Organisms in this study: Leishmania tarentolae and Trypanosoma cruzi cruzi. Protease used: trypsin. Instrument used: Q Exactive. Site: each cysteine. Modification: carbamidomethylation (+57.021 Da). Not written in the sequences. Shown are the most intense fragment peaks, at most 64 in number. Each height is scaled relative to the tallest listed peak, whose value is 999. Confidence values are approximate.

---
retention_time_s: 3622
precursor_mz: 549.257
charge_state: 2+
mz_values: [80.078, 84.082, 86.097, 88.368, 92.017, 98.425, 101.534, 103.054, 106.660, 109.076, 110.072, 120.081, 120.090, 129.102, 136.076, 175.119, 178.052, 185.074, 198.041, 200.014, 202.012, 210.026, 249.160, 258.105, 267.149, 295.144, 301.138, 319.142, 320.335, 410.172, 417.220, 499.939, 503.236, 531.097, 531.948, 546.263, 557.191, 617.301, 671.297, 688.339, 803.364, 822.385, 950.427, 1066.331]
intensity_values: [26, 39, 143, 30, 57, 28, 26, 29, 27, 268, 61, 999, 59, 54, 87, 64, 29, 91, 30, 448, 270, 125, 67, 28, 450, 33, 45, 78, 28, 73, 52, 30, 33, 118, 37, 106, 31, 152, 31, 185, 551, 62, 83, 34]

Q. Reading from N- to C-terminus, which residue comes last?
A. It is arginine (R).

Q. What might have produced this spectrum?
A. FFDAAEQNR
Confidence: 0.99

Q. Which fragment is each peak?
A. 175.119 y1 +R, 417.220 y3 +QN, 546.263 y4 +E, 617.301 y5 +A, 688.339 y6 +A, 803.364 y7 +D, 950.427 y8 +F, 295.144 b2 +FF, 410.172 b3 +D, 267.149 a2, 120.081 F immonium